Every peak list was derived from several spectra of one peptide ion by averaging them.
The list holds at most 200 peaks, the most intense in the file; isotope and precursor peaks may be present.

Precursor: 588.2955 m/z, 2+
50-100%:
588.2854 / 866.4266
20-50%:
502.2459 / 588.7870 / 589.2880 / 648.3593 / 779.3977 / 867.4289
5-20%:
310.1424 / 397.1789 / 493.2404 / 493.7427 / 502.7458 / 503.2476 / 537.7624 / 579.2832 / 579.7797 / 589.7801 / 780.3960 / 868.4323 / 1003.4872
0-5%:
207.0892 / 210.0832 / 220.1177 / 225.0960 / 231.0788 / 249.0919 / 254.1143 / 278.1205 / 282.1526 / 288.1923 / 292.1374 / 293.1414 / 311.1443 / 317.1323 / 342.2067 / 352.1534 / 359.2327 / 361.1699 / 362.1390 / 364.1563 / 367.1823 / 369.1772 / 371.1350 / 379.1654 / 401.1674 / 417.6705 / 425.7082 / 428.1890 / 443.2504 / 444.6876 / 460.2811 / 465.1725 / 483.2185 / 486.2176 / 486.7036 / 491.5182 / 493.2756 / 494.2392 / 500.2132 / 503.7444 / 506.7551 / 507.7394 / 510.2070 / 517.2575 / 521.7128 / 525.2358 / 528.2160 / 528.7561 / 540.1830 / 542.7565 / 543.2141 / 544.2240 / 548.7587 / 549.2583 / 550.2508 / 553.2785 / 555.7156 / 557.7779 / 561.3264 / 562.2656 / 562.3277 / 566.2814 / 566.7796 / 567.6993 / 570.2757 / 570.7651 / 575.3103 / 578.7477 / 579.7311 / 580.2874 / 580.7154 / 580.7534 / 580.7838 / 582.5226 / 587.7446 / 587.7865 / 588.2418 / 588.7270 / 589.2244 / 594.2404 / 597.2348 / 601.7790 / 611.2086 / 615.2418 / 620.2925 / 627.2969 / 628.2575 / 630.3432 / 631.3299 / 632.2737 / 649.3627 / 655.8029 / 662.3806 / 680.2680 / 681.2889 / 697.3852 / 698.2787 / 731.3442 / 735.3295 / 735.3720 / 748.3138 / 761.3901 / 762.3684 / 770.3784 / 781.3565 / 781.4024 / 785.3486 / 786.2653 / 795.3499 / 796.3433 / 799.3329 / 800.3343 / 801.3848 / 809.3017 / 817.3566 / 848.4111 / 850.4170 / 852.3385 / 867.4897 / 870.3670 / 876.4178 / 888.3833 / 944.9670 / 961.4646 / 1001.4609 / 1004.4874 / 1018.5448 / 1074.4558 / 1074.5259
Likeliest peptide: TAHSMSTTALR
How sure: 0.99
Competing matches: -
Modifications: none
Calculated mass: 1174.5765 Da
Residues whose order the peaks leave open: none
Fragment annotation: y2 (288.1923), y3 (359.2327), y4 (460.2811), y5 (561.3264), y6 (648.3593), y7 (779.3977), y8 (866.4266), y9 (1003.4872), y9++ (502.2459), y10 (1074.5259), y10++ (537.7624), b3 (310.1424), b4 (397.1789), b5 (528.2160), b6 (615.2418), b9 (888.3833), b9++ (444.6876), b10 (1001.4609), y3-NH3 (342.2067), y4-NH3 (443.2504), y6-H2O (630.3432), y6-NH3 (631.3299), y7-H2O (761.3901), y7-NH3 (762.3684), y8-H2O (848.4111), y9-H2O++ (493.2404), y10-H2O++ (528.7561), b3-H2O (292.1374), b4-H2O (379.1654), b5-H2O (510.2070), b6-H2O (597.2348), b7-H2O (698.2787), b8-H2O (799.3329), b9-H2O (870.3670), a3 (282.1526), a4 (369.1772), precursor-H2O++ (579.2832), precursor++ (588.2854), int. HS (225.0960), int. STTA (361.1699), b3-H2O isotope (293.1414), b3 isotope (311.1443), y9-H2O++ isotope (493.7427), y9-H2O++ 2nd isotope (494.2392), y9++ isotope (502.7458), y9++ 2nd isotope (503.2476), y9++ 3rd isotope (503.7444), y5 isotope (562.3277), precursor-H2O++ isotope (579.7797), precursor-H2O++ 2nd isotope (580.2874), precursor-H2O++ 3rd isotope (580.7838), precursor++ isotope (588.7870), precursor++ 2nd isotope (589.2880), precursor++ 3rd isotope (589.7801), y6 isotope (649.3627), y7 isotope (780.3960), y7 2nd isotope (781.4024), b8-H2O isotope (800.3343), y8 isotope (867.4289), y8 2nd isotope (868.4323), y9 isotope (1004.4874)

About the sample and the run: Origin (species): Zea mays. For these spectra the fragmentation method was CID.